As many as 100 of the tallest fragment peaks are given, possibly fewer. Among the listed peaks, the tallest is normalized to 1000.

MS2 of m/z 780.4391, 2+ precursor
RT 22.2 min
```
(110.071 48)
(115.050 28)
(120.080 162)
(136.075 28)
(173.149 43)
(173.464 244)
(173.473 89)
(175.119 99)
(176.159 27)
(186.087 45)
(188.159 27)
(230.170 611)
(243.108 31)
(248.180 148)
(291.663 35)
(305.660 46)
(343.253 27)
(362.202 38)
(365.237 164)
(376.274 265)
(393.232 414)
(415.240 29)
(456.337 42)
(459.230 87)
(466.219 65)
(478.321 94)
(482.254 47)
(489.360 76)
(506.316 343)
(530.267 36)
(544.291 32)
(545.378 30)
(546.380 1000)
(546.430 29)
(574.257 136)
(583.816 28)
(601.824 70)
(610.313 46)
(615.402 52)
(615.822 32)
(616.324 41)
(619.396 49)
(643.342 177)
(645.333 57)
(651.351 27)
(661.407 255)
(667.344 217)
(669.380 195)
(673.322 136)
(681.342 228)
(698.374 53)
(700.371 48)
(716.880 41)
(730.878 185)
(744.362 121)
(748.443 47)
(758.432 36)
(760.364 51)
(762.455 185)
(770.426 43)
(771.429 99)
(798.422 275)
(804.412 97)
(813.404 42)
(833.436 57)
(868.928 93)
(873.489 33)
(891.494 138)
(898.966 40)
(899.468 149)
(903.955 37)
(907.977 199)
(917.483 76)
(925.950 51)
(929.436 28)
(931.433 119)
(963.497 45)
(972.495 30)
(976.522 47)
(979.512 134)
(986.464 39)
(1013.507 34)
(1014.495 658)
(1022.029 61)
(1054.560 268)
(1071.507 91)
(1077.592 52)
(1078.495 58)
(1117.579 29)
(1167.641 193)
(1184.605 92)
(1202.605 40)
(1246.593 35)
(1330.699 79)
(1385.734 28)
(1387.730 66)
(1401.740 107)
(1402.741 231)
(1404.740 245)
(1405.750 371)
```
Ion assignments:
mz,ion
376.274,y1 +K(tmt)
489.360,y2 +I
546.380,y3 +G
661.407,y4 +N(deam)
762.455,y5 +T
891.494,y6 +E
1054.560,y7 +Y
1167.641,y8 +I
393.232,b1 +(tmt)-Y
506.316,b2 +I
669.380,b3 +Y
798.422,b4 +E
899.468,b5 +T
1014.495,b6 +N(deam)
1071.507,b7 +G
1184.605,b8 +I
873.489,y6-H2O
365.237,a1
478.321,a2
770.426,a4
771.429,precursor-H2O++
136.075,imm(Y)
230.170,cleaved tag
Rank 1: (tmt)-YIYETN(deam)GIK(tmt) (prob. 99%)
Mods: a TMT 6/10/11-plex tag on the N-terminus, deamidation on N6 and a TMT 6/10/11-plex tag on K9
Monoisotopic mass: 1558.8649 Da
Precursor error: -0.8 ppm
Residues whose order the peaks leave open: none

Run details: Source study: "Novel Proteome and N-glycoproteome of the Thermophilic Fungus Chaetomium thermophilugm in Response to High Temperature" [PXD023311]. The sample derives from Thermochaetoides thermophila. The sample: strain: CGMCC 3.17990; material: mycelium; medium: CCM medium; time: 3 days growth; temperature: 30, 50 and 55 °C mixed in one TMT set; fraction: 16. Protein cleavage by trypsin. The peptide ions were fragmented by HCD; the mass spectrometer was Q Exactive Plus.